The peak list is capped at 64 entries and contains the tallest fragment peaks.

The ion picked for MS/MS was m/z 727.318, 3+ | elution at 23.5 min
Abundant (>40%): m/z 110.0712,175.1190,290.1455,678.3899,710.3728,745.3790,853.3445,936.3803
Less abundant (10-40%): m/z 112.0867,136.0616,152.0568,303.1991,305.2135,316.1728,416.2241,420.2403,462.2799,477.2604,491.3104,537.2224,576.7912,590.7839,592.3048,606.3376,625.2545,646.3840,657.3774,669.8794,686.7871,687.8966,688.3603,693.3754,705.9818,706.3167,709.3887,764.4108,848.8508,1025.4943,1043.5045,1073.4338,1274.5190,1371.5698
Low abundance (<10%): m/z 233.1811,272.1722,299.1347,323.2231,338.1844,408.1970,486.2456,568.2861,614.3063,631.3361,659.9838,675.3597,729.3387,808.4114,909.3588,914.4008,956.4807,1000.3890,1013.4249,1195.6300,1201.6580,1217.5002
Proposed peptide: [+304.2071]-DGPGGGPGGSHM[+15.9949]GGNYGDDR
Certainty: 99%
Next best: -
Calculated mass: 2178.9309 Da; Explained intensity: 49%; Bonds covered: 12 of 19; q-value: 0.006; Source protein: RNA-binding protein FUS (FUS, P35637); Protein's organism: Homo sapiens; Order not shown by the fragments: P3-G4, P7-G9, G13-N15, Y16-D18
Explained peaks: {"175.1190": "y1", "290.1455": "y2", "625.2545": "y5", "853.3445": "y8", "1000.3890": "y9", "420.2403": "b1", "477.2604": "b2", "631.3361": "b4", "688.3603": "b5", "745.3790": "b6", "956.4807": "b9", "1043.5045": "b10", "590.7839": "b11^2", "936.3803": "y9-CH4SO", "1073.4338": "y10-CH4SO", "1274.5190": "y13-CH4SO", "1371.5698": "y14-CH4SO", "1025.4943": "b10-H2O", "705.9818": "prec-CH4SO^3", "299.1347": "int(PGGS)", "110.0712": "imm(H)", "112.0867": "imm(R-NH3)", "305.2135": "whole tag", "706.3167": "prec-CH4SO^3 iso1"}

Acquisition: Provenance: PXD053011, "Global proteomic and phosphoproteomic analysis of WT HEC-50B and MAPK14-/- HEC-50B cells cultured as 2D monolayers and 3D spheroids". Species of origin: Homo sapiens. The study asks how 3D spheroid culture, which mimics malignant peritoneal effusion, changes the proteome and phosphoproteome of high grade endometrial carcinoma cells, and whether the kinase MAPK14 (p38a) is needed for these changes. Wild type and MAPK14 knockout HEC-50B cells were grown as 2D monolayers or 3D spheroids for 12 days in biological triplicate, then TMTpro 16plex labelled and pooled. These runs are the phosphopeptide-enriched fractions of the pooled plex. The proteins had been digested by trypsin. Instrument: Orbitrap Exploris 480 (fragmentation by HCD).